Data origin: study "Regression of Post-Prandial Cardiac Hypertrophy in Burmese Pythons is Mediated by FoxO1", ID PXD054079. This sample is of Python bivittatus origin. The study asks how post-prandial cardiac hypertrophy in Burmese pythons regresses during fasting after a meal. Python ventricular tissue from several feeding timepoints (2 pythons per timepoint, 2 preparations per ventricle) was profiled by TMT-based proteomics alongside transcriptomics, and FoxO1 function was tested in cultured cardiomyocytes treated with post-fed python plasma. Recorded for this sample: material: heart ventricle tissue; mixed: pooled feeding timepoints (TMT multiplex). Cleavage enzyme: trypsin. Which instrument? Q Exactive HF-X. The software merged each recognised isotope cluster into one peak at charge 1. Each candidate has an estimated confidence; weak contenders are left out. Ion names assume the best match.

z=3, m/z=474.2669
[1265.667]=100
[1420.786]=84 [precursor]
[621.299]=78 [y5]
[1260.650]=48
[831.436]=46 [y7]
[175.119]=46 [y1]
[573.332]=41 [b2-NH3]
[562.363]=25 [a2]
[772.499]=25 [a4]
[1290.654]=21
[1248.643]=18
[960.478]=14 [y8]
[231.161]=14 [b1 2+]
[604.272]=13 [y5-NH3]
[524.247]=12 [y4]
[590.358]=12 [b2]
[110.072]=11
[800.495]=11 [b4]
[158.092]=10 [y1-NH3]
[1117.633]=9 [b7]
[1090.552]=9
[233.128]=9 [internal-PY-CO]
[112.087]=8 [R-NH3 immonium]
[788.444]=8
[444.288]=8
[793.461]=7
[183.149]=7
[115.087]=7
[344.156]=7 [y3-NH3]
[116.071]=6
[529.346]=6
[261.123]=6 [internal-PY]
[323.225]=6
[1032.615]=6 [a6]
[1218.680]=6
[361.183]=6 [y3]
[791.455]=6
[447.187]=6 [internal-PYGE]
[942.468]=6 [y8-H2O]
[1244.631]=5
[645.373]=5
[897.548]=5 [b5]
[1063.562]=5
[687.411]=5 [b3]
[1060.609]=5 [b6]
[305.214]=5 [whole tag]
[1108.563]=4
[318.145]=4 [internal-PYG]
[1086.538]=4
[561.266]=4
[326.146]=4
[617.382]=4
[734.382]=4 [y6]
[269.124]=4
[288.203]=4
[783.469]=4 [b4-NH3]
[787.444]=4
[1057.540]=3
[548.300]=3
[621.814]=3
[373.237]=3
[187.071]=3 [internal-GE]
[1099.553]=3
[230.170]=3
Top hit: (tmtpro)-REPIPYGER
Probability correct: 0.99
Calculated mass: 1419.7795 Da
Error: -0.4 ppm
Share of listed intensity explained: 61%
Source protein: Nuclear receptor coactivator 5 (NCOA5, A0A9F2WGX1)
Organism: Python bivittatus
Observed mass: 1419.779 Da